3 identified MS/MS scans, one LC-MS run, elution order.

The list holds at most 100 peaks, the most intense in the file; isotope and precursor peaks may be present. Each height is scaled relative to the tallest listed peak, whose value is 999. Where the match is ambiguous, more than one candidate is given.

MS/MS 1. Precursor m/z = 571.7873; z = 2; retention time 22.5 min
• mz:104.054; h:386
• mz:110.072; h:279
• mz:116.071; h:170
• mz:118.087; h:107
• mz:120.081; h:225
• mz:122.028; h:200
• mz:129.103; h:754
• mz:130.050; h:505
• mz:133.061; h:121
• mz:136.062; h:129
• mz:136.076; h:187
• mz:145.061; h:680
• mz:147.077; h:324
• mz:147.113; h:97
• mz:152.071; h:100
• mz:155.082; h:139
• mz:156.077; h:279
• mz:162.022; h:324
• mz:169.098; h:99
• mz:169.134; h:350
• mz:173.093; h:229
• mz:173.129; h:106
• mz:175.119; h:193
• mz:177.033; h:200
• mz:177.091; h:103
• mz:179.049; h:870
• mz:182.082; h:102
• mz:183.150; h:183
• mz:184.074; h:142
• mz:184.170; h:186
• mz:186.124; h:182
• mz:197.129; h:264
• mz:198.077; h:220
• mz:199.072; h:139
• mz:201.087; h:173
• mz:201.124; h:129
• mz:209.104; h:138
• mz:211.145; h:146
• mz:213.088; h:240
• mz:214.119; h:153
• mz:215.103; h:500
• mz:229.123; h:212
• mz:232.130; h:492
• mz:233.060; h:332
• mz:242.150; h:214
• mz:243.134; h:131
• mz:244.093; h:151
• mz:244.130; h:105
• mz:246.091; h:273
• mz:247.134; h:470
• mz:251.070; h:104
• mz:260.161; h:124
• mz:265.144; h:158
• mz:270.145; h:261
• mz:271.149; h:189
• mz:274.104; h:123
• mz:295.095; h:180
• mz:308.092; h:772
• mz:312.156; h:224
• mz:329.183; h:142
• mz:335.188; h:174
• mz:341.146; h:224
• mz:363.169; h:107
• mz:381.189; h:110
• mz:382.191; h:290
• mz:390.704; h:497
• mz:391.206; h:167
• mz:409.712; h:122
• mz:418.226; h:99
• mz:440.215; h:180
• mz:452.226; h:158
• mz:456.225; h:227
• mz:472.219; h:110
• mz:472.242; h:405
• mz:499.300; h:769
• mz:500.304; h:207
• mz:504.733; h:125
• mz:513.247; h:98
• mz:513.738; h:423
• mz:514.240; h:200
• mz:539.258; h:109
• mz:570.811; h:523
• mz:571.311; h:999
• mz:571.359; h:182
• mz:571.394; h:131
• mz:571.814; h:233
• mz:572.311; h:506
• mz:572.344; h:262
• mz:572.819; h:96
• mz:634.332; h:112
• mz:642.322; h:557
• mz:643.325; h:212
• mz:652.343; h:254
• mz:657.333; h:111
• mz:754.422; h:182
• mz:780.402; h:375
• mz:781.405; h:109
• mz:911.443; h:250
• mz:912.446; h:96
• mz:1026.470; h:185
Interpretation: KDHASIQMNV
How sure: confident, 99%
Theoretical neutral mass: 1141.5550 Da; Mass error: +4.4 ppm; Share of listed intensity explained: 21%; Order not fixed by the main ion series: K1-D2
Fragment annotation: 104.05 Imm-M | 110.07 Imm-H | 118.09 y1 | 214.12 y2-H2O | 215.10 y2-NH3 | 232.13 y2 | 244.13 b2 | 329.18 int SIQ | 363.17 y3 | 381.19 b3 | 382.19 b7-NH3^2 | 390.70 b7^2 | 391.21 b7^2 13C | 452.23 b4 | 456.23 b8^2 | 504.73 b9-NH3^2 | 513.25 b9^2 | 539.26 b5 | 634.33 b6-H2O | 652.34 b6 | 780.40 b7 | 781.41 b7 13C | 911.44 b8 | 912.45 b8 13C

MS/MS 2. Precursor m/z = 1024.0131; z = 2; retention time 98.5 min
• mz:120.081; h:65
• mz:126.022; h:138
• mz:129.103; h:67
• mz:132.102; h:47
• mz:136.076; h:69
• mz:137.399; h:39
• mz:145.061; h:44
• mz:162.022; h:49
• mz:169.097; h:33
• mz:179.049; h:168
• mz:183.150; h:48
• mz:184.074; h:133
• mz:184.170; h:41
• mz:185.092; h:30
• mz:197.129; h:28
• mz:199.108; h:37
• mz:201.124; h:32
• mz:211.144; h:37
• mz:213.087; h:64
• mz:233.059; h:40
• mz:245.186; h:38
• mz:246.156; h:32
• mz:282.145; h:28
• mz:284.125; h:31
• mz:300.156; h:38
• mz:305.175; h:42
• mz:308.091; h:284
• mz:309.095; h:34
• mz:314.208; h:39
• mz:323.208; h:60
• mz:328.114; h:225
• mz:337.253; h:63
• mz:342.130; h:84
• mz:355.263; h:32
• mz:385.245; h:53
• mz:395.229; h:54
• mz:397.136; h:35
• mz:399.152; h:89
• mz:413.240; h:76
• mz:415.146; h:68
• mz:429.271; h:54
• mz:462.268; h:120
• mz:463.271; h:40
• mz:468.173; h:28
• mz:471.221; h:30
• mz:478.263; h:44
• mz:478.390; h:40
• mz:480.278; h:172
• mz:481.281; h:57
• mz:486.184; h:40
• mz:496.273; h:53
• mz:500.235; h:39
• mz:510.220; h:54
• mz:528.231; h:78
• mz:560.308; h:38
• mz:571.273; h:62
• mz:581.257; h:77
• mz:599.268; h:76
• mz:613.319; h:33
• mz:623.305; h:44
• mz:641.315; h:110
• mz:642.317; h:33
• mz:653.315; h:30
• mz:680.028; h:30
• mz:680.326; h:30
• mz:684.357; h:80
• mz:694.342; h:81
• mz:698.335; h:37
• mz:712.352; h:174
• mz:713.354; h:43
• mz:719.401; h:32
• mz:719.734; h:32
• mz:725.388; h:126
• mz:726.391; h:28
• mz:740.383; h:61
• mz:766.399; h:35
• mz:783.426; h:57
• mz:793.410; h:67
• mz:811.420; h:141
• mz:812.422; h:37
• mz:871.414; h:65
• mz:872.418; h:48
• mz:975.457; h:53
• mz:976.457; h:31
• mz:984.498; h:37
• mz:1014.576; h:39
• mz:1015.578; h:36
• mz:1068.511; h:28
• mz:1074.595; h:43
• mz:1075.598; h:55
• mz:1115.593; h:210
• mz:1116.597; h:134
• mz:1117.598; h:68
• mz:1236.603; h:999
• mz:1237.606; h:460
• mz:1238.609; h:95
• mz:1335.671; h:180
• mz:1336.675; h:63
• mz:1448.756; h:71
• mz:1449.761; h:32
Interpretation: APDDSLLVPAGTSYVWERA
How sure: confident, 98%
Theoretical neutral mass: 2046.0058 Da; Mass error: +2.8 ppm; Share of listed intensity explained: 47%; Order not fixed by the main ion series: A1-P2, P9-A10, G11-E17, R18-A19
Fragment annotation: 136.08 Imm-Y | 169.10 b2 | 246.16 y2 | 284.13 b3 | 314.21 int SLL | 328.11 int PDD | 399.15 b4 | 415.15 int PDDS | 468.17 b5-H2O | 486.18 b5 | 528.23 int PDDSL | 571.27 a6 | 581.26 b6-H2O | 599.27 b6 | 641.32 int PDDSLL | 642.32 int PDDSLL 13C | 684.36 a7 | 694.34 b7-H2O | 712.35 b7 | 713.35 b7 13C | 783.43 a8 | 793.41 b8-H2O | 811.42 b8 | 812.42 b8 13C | 1068.51 y9 | 1236.60 y11 | 1237.61 y11 13C | 1238.61 y11 13C2 | 1335.67 y12 | 1336.68 y12 13C | 1448.76 y13 | 1449.76 y13 13C

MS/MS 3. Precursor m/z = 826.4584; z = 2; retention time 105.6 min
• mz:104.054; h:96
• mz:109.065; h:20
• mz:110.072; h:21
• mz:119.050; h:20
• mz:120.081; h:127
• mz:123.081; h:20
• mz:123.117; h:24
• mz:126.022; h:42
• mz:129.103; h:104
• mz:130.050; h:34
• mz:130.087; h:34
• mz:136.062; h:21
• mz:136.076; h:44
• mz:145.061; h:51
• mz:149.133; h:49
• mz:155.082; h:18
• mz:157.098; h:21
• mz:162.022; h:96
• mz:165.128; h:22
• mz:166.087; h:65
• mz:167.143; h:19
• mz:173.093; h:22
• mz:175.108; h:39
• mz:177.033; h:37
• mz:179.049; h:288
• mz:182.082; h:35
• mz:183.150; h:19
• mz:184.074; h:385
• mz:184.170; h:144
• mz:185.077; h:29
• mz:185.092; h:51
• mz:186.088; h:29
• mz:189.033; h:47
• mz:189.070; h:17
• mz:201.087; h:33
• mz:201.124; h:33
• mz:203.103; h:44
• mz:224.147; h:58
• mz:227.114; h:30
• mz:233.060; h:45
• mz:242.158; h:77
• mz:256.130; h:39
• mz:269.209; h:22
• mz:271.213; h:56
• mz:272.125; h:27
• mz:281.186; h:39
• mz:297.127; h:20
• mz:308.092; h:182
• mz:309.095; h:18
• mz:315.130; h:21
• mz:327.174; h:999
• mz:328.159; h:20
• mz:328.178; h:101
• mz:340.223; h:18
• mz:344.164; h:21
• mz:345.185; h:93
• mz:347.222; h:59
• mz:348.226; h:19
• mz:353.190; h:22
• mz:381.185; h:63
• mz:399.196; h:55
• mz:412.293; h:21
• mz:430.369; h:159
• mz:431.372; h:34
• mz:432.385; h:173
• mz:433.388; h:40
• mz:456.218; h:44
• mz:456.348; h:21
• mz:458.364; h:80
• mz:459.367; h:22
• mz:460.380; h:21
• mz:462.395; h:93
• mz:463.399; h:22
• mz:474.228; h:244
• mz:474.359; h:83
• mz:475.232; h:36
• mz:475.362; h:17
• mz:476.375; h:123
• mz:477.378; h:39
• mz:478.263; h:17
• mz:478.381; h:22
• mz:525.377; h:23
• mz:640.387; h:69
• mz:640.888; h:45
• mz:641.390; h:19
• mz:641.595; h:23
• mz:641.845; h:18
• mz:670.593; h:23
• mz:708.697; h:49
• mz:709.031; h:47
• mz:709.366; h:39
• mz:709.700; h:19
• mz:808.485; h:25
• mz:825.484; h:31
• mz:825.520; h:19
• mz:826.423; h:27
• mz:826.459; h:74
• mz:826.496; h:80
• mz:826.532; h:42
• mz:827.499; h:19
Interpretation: KIAVIGQSLFGQEVY
How sure: probable, 90%
Theoretical neutral mass: 1650.8981 Da; Mass error: +2.5 ppm; Share of listed intensity explained: 6%; Order not fixed by the main ion series: K1-V4, G6-V14
Fragment annotation: 120.08 Imm-F | 136.08 Imm-Y | 182.08 y1 | 347.22 b7-NH3^2 | 412.29 b4 | 525.38 b5 | 826.46 parent^2

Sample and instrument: In terms of species, the sample is from Mus musculus. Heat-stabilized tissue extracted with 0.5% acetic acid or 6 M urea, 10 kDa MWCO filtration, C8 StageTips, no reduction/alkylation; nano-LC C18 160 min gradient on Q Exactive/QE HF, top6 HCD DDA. Experimental condition: material: liver; strain: C57BL/KS; genotype: Lepr db/+; health: lean control; time: age 15 weeks. The workflow contained no protease digestion step. For these spectra the fragmentation method was HCD.